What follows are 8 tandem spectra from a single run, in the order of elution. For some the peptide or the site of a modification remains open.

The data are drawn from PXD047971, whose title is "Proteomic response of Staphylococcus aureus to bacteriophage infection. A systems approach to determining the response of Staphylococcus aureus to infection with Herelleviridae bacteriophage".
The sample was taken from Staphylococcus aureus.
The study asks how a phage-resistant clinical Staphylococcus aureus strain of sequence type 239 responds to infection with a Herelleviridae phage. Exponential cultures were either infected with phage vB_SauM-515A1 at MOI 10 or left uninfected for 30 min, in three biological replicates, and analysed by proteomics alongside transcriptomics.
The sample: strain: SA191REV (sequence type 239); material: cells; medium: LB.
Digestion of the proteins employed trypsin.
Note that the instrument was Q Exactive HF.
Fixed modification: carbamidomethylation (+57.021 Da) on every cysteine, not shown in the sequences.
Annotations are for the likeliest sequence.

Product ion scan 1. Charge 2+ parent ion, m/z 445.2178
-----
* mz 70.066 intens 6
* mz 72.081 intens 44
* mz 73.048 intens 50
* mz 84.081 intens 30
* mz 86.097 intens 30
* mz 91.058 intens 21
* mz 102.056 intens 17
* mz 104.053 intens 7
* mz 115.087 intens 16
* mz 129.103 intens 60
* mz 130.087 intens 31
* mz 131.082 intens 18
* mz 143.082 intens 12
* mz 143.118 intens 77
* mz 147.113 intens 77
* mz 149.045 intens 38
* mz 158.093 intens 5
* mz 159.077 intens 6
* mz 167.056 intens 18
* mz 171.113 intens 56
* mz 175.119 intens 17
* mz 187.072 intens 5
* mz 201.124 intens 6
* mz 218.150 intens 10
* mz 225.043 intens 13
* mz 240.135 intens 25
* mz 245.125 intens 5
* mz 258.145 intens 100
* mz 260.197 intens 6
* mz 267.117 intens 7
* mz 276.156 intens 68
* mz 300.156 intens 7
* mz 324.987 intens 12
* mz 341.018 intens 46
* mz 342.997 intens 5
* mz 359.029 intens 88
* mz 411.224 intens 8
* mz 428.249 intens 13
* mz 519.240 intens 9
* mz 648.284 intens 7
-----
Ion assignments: [(147.113, "y1 +K"), (218.150, "y2 +A"), (519.240, "y5 +GDE"), (648.284, "y6 +E"), (143.082, "b2 +AA"), (129.103, "y1-H2O"), (130.087, "y1-NH3"), (201.124, "y2-NH3"), (115.087, "a2"), (72.081, "imm. V"), (84.081, "imm. K-NH3"), (102.056, "imm. E")]
Likeliest peptide: AAVEGDEAK (very high)
Modified residues: none; Calculated monoisotopic mass: 888.4189 Da; Order not shown by the fragments: G5-E7

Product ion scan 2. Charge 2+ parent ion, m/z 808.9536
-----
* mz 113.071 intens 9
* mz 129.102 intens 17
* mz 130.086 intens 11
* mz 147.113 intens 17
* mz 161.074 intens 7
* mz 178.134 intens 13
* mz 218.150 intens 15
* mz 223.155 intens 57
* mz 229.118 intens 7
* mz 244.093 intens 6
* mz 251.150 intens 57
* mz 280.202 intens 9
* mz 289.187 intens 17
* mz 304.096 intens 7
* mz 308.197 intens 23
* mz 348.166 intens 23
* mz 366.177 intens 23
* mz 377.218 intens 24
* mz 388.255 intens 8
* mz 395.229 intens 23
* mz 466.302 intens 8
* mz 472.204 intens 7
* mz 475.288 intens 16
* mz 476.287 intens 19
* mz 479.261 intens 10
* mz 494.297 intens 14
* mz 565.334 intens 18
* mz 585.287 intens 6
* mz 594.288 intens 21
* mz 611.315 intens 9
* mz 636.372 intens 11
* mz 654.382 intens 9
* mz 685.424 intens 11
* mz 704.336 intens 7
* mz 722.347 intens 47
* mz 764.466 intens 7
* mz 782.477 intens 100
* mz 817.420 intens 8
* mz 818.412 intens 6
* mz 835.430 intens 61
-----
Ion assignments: [(147.113, "y1 +K"), (218.150, "y2 +A"), (289.187, "y3 +A"), (388.255, "y4 +V"), (475.288, "y5 +S"), (685.424, "y7 +PI"), (782.477, "y8 +P"), (251.150, "b2 +HL"), (366.177, "b3 +D"), (479.261, "b4 +L"), (594.288, "b5 +D"), (722.347, "b6 +Q"), (835.430, "b7 +I"), (129.102, "y1-H2O"), (130.086, "y1-NH3"), (764.466, "y8-H2O"), (348.166, "b3-H2O"), (704.336, "b6-H2O"), (817.420, "b7-H2O"), (223.155, "a2"), (229.118, "int LD"), (244.093, "int DQ"), (308.197, "int IPP"), (395.229, "int PPIS"), (472.204, "int DLDQ"), (494.297, "int PPISV"), (565.334, "int PPISVA")]
Likeliest peptide: HLDLDQIPPISVAAK (very high)
Modified residues: none; Calculated monoisotopic mass: 1615.8934 Da; Order not shown by the fragments: H1-L2, P9-I10

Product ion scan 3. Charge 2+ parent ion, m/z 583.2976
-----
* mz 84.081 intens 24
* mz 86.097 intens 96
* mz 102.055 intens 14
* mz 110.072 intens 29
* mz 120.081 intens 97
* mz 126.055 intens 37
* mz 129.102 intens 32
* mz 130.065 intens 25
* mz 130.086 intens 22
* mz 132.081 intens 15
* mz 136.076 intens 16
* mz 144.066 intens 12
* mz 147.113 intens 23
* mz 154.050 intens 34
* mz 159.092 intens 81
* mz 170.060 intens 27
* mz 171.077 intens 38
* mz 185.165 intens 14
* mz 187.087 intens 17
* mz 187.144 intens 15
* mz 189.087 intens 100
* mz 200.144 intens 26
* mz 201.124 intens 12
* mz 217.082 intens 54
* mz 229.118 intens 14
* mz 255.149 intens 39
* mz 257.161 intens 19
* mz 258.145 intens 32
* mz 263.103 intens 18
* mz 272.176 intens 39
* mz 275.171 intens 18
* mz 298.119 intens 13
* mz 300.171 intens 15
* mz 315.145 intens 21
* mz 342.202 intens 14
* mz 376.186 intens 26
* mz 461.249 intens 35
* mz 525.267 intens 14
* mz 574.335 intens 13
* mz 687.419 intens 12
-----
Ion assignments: [(147.113, "y1 +K"), (275.171, "y2 +Q"), (461.249, "y3 +W"), (574.335, "y4 +L"), (687.419, "y5 +L"), (217.082, "b2 +SE"), (129.102, "y1-H2O"), (130.086, "y1-NH3"), (257.161, "y2-H2O"), (258.145, "y2-NH3"), (189.087, "a2"), (201.124, "int DL-CO"), (229.118, "int DL"), (263.103, "int FD"), (272.176, "int LW-CO"), (300.171, "int LW"), (315.145, "int WQ"), (342.202, "int DLL"), (376.186, "int FDL"), (84.081, "imm. K-NH3"), (86.097, "imm. L/I"), (102.055, "imm. E"), (120.081, "imm. F"), (159.092, "imm. W")]
Likeliest peptide: SEFDLLWQK (very high)
Modified residues: none; Calculated monoisotopic mass: 1164.5815 Da; Order not shown by the fragments: S1-E2, F3-D4

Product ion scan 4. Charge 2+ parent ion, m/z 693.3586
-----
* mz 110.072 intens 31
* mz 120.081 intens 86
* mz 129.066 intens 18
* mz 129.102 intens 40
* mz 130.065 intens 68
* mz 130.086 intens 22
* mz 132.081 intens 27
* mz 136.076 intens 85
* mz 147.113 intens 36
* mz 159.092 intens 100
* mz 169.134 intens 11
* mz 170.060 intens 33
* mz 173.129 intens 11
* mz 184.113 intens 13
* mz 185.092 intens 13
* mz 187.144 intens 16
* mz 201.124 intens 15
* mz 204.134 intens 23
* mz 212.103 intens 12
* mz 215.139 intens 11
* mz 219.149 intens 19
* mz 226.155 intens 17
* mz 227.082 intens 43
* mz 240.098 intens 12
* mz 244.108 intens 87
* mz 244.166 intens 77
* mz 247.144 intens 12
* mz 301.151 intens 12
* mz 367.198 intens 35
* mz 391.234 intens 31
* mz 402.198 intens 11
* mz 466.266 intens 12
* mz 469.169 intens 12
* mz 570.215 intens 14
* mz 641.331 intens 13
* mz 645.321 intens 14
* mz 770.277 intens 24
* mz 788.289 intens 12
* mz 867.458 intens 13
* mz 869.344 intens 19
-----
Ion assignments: [(147.113, "y1 +K"), (244.166, "y2 +P"), (391.234, "y3 +F"), (641.331, "y5 +SY"), (244.108, "b2 +WG"), (129.102, "y1-H2O"), (130.086, "y1-NH3"), (226.155, "y2-H2O"), (173.129, "int VT-CO"), (201.124, "int VT"), (120.081, "imm. F"), (136.076, "imm. Y"), (159.092, "imm. W")]
Likeliest peptide: WGVTTSLSYFPK (high)
Modified residues: none; Calculated monoisotopic mass: 1384.7027 Da; Order not shown by the fragments: W1-G2, V3-L7, S8-Y9
Looks chimeric with: DSEHTMSVLTITSNVVYGK, 3+, precursor 694.35. Ions: y2 204.134, y3 367.198, y4 466.266, b4 469.169, b5 570.215, b7 788.289, y8 867.458

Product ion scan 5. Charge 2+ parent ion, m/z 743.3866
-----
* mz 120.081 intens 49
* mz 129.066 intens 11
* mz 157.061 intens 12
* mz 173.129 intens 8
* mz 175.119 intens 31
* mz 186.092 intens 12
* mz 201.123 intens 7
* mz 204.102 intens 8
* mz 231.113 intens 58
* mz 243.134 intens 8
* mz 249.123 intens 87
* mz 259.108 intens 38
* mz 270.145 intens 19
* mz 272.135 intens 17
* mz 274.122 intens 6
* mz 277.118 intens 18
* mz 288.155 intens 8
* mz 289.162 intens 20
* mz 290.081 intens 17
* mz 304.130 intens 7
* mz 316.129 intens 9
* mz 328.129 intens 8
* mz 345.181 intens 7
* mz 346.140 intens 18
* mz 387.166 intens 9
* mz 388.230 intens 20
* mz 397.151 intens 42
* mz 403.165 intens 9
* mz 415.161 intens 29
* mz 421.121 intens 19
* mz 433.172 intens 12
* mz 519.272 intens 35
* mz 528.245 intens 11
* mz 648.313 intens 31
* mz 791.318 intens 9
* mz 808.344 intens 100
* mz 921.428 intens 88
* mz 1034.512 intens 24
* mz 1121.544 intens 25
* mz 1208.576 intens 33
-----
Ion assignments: [(175.119, "y1 +R"), (316.129, "b2 +WE")]
Likeliest peptide: WEVLNGIDAELAR (low); or PTATQAAPATRTSGR (very low)
More than one sequence is compatible with the scan.

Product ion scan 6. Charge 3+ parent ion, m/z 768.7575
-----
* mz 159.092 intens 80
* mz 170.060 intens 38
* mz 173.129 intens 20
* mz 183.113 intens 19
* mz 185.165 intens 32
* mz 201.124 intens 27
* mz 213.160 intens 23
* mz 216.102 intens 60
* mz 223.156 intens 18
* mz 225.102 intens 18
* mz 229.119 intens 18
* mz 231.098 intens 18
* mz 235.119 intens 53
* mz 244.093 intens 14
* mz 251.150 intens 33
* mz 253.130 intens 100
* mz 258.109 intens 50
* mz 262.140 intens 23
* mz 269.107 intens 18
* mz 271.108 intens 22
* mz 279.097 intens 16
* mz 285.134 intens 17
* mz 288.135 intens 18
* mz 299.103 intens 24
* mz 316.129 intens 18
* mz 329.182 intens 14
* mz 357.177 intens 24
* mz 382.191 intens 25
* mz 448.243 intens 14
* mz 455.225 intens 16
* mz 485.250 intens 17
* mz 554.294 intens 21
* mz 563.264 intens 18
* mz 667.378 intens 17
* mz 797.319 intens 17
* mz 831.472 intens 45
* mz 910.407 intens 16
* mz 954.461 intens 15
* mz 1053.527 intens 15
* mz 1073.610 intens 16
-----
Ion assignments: [(183.113, "y3++ +FAK"), (831.472, "y8"), (1073.610, "y10 +NK"), (258.109, "b3 +GAE"), (357.177, "b4 +V"), (201.124, "y2-NH3"), (329.182, "a4")]
Likeliest peptide: GAEVILTDTFALNKPAQGLFAK (low)
Looks chimeric with: SIFHVMDFISVDK, 2+, precursor 769.39. Ions: y2 262.140, y4 448.243, b4 485.250, y8 954.461, y9 1053.527

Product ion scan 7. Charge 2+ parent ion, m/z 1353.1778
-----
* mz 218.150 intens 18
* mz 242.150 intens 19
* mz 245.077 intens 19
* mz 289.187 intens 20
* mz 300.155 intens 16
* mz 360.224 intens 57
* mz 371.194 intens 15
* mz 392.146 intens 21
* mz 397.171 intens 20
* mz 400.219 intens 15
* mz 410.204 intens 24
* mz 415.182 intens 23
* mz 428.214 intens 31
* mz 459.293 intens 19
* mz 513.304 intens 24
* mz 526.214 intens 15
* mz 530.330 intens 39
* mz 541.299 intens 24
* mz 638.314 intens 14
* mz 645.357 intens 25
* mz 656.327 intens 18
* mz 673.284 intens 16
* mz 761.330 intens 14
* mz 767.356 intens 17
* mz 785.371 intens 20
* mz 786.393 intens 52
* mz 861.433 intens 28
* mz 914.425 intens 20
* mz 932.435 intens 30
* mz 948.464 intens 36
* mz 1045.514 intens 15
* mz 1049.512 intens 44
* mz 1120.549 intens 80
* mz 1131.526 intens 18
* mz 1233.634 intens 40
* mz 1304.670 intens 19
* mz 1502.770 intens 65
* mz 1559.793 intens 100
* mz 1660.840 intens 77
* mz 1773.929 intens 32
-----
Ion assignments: [(218.150, "y2 +AK"), (289.187, "y3 +A"), (360.224, "y4 +A"), (459.293, "y5 +V"), (530.330, "y6 +A"), (645.357, "y7 +D"), (861.433, "y9 +SE"), (948.464, "y10 +S"), (1049.512, "y11 +T"), (1120.549, "y12 +A"), (1233.634, "y13 +I"), (1304.670, "y14 +A"), (1502.770, "y16 +PT"), (1559.793, "y17 +G"), (1660.840, "y18 +T"), (1773.929, "y19 +L"), (242.150, "b3 +AGI"), (371.194, "b4 +E"), (428.214, "b5 +G"), (541.299, "b6 +L"), (656.327, "b7 +D"), (785.371, "b8 +E"), (932.435, "b9 +F"), (1045.514, "b10 +L"), (513.304, "y6-NH3"), (410.204, "b5-H2O"), (638.314, "b7-H2O"), (767.356, "b8-H2O"), (914.425, "b9-H2O"), (400.219, "a5"), (245.077, "int DE"), (300.155, "int GIE"), (392.146, "int DEF"), (415.182, "int EGLD")]
Likeliest peptide: AGIEGLDEFLTGPTAIATSSEDAVAAAK (very high)
Modified residues: none; Calculated monoisotopic mass: 2704.3443 Da; Protein match: Large ribosomal subunit protein uL10 (rplJ, P66048); Order not shown by the fragments: A1-I3, P13-T14, S20-E21, A27-K28

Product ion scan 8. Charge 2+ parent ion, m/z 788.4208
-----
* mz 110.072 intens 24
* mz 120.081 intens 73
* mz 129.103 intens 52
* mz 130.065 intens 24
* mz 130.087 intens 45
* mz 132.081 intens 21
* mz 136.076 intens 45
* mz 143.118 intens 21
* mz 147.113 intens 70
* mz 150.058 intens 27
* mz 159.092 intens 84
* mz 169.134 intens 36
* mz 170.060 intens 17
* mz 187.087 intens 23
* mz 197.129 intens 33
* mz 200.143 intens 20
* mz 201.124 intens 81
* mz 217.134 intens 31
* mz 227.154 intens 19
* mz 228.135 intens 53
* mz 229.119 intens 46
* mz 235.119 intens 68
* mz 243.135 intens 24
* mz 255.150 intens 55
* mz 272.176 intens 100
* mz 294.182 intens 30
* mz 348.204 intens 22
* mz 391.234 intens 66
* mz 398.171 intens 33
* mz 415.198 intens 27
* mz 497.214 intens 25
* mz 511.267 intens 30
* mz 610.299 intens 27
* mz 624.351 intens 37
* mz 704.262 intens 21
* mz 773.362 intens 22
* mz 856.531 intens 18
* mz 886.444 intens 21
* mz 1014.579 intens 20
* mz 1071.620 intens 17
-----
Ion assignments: [(147.113, "y1 +K"), (294.182, "y2 +F"), (391.234, "y3 +P"), (1014.579, "y8"), (415.198, "b3 +WID"), (129.103, "y1-H2O"), (130.087, "y1-NH3"), (272.176, "a2"), (348.204, "int PHI"), (497.214, "int DFPH"), (511.267, "int PHIY"), (624.351, "int PHIYL"), (110.072, "imm. H"), (120.081, "imm. F"), (136.076, "imm. Y"), (159.092, "imm. W")]
Likeliest peptide: WIDFPHIYLPFK (high)
Modified residues: none; Calculated monoisotopic mass: 1574.8286 Da; Order not shown by the fragments: W1-D3, P5-L9